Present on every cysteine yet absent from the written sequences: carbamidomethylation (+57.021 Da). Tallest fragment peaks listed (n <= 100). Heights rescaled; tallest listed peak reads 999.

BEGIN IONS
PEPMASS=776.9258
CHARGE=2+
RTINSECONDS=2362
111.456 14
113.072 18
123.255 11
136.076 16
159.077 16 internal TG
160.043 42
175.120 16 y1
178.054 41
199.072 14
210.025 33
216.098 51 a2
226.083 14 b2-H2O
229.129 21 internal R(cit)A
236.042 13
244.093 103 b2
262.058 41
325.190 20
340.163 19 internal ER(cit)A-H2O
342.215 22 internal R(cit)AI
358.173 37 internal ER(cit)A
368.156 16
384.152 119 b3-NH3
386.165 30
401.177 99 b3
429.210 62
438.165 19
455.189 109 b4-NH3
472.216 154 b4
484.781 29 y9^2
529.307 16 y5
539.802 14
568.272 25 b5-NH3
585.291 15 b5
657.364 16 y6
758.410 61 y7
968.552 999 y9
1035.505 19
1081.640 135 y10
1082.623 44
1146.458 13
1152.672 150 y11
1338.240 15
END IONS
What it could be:
#1 NER(cit)AIPITQTGPVR (90%)
Modified residues: citrullination on R3; Formula: C66H113N21O22; Precursor error: +0.1 ppm; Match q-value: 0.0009; Order not shown by the fragments: N1-E2, P6-I7, T10-V13

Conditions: Protein cleavage by trypsin. The fragmentation method was HCD, and the measurements were made on Q Exactive.